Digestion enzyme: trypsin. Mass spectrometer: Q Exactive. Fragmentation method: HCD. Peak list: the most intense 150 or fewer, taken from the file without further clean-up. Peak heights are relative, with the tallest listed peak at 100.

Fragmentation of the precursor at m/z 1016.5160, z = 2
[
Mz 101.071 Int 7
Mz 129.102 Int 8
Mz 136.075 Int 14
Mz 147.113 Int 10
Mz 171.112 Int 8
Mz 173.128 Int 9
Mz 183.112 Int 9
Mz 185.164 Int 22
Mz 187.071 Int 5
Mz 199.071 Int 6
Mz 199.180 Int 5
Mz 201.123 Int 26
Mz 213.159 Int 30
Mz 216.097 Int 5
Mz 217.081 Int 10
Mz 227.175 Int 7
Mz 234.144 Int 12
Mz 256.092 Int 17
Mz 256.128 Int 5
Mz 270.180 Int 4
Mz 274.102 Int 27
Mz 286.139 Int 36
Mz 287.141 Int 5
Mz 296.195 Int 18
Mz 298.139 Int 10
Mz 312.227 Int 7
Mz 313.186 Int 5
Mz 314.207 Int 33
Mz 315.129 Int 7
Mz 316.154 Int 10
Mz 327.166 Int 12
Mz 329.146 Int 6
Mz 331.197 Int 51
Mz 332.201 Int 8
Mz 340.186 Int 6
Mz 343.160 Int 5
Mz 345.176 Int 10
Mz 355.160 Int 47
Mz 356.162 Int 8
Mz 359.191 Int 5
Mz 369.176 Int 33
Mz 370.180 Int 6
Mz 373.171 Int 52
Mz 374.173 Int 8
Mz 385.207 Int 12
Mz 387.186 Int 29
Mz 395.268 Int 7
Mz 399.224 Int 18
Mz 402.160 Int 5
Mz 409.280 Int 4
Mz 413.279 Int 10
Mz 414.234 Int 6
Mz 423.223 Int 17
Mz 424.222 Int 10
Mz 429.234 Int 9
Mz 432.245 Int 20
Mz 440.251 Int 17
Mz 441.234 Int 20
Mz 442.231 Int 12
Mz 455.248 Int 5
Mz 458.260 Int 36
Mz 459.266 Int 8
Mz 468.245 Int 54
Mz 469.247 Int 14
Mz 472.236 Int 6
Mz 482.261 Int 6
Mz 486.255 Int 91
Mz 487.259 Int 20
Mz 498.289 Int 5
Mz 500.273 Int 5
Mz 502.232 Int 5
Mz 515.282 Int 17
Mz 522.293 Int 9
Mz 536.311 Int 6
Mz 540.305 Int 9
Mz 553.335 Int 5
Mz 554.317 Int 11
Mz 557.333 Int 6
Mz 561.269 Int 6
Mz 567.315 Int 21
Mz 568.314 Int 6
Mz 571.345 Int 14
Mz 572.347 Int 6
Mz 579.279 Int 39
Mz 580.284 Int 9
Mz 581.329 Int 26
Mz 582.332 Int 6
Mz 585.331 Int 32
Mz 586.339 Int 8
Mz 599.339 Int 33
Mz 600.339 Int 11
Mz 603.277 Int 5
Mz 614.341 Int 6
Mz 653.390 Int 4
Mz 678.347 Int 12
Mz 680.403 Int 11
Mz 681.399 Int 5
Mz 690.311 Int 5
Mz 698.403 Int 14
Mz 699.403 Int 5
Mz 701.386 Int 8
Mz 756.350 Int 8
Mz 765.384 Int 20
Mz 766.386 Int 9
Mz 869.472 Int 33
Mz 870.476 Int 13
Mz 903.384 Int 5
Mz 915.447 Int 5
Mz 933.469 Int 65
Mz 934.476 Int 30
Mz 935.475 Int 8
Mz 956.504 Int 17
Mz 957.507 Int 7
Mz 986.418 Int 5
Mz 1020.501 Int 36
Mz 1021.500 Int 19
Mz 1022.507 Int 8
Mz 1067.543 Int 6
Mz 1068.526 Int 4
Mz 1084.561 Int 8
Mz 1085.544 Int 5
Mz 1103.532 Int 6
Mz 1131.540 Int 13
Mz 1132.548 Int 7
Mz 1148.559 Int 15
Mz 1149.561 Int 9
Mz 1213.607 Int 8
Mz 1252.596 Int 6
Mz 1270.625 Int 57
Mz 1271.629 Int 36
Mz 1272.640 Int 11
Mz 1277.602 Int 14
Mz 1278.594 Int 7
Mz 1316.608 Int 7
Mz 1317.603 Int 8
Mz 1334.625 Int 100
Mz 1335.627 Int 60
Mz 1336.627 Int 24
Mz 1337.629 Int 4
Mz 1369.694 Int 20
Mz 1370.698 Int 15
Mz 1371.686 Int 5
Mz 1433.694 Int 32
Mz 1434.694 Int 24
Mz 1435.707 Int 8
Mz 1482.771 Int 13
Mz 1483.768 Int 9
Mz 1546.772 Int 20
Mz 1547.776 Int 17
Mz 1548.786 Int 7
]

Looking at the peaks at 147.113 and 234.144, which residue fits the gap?
The interval measures 87.031 and matches serine (S), residue mass 87.032.

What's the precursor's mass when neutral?
2031.017 Da, calculated as (m/z − 1.00728) × 2.

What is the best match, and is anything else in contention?
1. IGDTVLVGEQSPASVM[Oxidation]TPSK (99%)

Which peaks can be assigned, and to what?
* 147.113 = y1
* 234.144 = y2
* 331.197 = y3
* 432.245 = y4
* 579.279 = y5
* 678.347 = y6
* 765.384 = y7
* 933.469 = y9
* 1020.501 = y10
* 1148.559 = y11
* 1277.602 = y12
* 1334.625 = y13
* 1433.694 = y14
* 1546.772 = y15
* 171.112 = b2
* 286.139 = b3
* 387.186 = b4
* 486.255 = b5
* 599.339 = b6
* 698.403 = b7
* 129.102 = y1-H2O
* 313.186 = y3-H2O
* 414.234 = y4-H2O
* 515.282 = y5-CH4SO
* 561.269 = y5-H2O
* 701.386 = y7-CH4SO
* 869.472 = y9-CH4SO
* 956.504 = y10-CH4SO
* 1084.561 = y11-CH4SO
* 1131.540 = y11-NH3
* 1213.607 = y12-CH4SO
* 1270.625 = y13-CH4SO
* 1316.608 = y13-H2O
* 1317.603 = y13-NH3
* 1369.694 = y14-CH4SO
* 1482.771 = y15-CH4SO
* 369.176 = b4-H2O
* 468.245 = b5-H2O
* 581.329 = b6-H2O
* 680.403 = b7-H2O
* 359.191 = a4
* 458.260 = a5
* 571.345 = a6
* 173.128 = int TV-CO
* 183.112 = int TV-H2O
* 185.164 = int VL-CO
* 187.071 = int GE
* 199.071 = int DT-H2O
* 201.123 = int TV
* 213.159 = int VL
* 216.097 = int QS
* 217.081 = int DT
* 256.092 = int GDT-H2O
* 256.128 = int SPA
* 270.180 = int LVG
* 274.102 = int GDT
* 296.195 = int TVL-H2O
* 312.227 = int VLV
* 314.207 = int TVL
* 315.129 = int GEQ
* 343.160 = int SPAS
* 373.171 = int GDTV
* 399.224 = int LVGE
* 402.160 = int GEQS
* 429.234 = int DTVL
* 502.232 = int PASVM[Oxidation]
* 603.277 = int PASVM[Oxidation]T
* 101.071 = immonium Q
* 287.141 = b3 13C
* 332.201 = y3 13C
* 370.180 = b4-H2O 13C
* 374.173 = int GDTV 13C
* 459.266 = a5 13C
* 469.247 = b5-H2O 13C
* 487.259 = b5 13C
* 572.347 = a6 13C
* 580.284 = y5 13C
* 582.332 = b6-H2O 13C
* 600.339 = b6 13C
* 699.403 = b7 13C
* 766.386 = y7 13C
* 870.476 = y9-CH4SO 13C
* 934.476 = y9 13C
* 935.475 = y9 13C2
* 957.507 = y10-CH4SO 13C
* 1021.500 = y10 13C
* 1022.507 = y10 13C2
* 1132.548 = y11-NH3 13C
* 1149.561 = y11 13C
* 1271.629 = y13-CH4SO 13C
* 1272.640 = y13-CH4SO 13C2
* 1278.594 = y12 13C
* 1335.627 = y13 13C
* 1336.627 = y13 13C2
* 1337.629 = y13 13C3
* 1370.698 = y14-CH4SO 13C
* 1434.694 = y14 13C
* 1435.707 = y14 13C2
* 1483.768 = y15-CH4SO 13C
* 1547.776 = y15 13C
* 1548.786 = y15 13C2

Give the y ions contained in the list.
y1, y2, y3, y4, y5, y6, y7, y9, y10, y11, y12, y13, y14 and y15.

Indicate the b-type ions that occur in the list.
b2, b3, b4, b5, b6 and b7.